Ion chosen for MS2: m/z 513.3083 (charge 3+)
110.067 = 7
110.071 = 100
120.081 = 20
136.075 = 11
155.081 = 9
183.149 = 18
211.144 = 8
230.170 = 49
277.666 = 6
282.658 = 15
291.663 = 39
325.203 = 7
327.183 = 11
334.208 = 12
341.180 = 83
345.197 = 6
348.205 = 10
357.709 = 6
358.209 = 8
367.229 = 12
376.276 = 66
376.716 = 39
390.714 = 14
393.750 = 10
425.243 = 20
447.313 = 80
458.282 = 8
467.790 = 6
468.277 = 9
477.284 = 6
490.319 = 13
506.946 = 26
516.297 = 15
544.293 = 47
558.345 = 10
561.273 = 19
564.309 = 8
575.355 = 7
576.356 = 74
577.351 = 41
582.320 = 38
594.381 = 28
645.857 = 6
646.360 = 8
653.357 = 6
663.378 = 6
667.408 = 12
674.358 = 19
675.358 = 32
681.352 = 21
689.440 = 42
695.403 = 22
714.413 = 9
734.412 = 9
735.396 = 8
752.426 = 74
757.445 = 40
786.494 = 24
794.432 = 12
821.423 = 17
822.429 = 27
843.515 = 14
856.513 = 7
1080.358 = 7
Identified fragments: 376.28 (y1), 447.31 (y2), 576.36 (y3), 689.44 (y4), 786.49 (y5), 393.75 (y5^2), 843.52 (y6), 367.23 (b1), 468.28 (b2), 582.32 (b3), 291.66 (b3^2), 695.40 (b4), 348.21 (b4^2), 752.43 (b5), 376.72 (b5^2), 425.24 (b6^2), 558.35 (y3-H2O), 564.31 (b3-H2O), 282.66 (b3-H2O^2), 734.41 (b5-H2O), 735.40 (b5-NH3), 667.41 (a4), 155.08 (int(GP)), 183.15 (int(PL-CO)), 211.14 (int(PL)), 110.07 (immonium H), 230.17 (cleaved tag)
Potential peptides:
* [+229.1629]-HTNLGPLEAK[+229.1629]	99%
Molecular formula: C63[13C]8H118N16[15N]2O19
Error: +0.1 ppm
Intensity explained: 57%
Bond coverage: 9 of 9
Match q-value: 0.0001
Protein: MACPF domain-containing protein (C8A, A0ABI8A625)
Taxon: Felis catus
Order taken from the database: none
Probable second peptide in the scan: [+229.1629]-DESLFHSNK[+229.1629] [z=3] - 490.32 (y2), 561.27 (b3), 577.35 (y3), 674.36 (b4), 714.41 (y4), 821.42 (b5)

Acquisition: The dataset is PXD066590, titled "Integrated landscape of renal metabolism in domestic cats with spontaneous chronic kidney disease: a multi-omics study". The origin of the sample is Felis catus. Conditions of this sample: material: kidney medulla. The protease here was trypsin. Acquired on Orbitrap Fusion Lumos.